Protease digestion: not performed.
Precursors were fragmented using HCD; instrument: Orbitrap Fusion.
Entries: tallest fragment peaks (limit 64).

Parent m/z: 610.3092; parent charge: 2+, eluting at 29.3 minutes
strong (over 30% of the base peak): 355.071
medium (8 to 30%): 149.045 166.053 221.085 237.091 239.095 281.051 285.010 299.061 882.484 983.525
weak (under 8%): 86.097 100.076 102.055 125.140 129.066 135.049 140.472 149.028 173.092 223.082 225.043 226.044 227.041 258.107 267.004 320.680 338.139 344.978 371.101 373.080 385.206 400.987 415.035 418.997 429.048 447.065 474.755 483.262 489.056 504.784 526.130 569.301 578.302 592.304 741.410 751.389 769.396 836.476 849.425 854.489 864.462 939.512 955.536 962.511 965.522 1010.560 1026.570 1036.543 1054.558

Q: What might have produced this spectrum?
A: EQIRNQLTAM[Oxidation]
ID confidence: near certain

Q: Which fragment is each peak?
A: 86.097 [imm. L/I], 102.055 [a1], 166.053 [y1], 173.092 [y2-CH4SO], 237.091 [y2], 258.107 [b2], 338.139 [y3], 385.206 [b6^2], 483.262 [b8-H2O^2], 751.389 [b6-H2O], 769.396 [b6], 849.425 [y7], 854.489 [a7], 864.462 [b7-H2O], 882.484 [b7], 955.536 [a8], 962.511 [y8], 965.522 [b8-H2O], 983.525 [b8], 1026.570 [a9], 1036.543 [b9-H2O], 1054.558 [b9]

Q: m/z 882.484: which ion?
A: m/z 882.484 is b7: the first 7 residues (EQIRNQL), charge 1+.

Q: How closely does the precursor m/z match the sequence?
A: Computed m/z 610.3086, giving +1.0 ppm error.

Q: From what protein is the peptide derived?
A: Eukaryotic translation initiation factor 3 subunit A (EIF3A, Q14152), residues 517 to 526.

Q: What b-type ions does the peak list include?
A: b2, b6, b7, b8 and b9.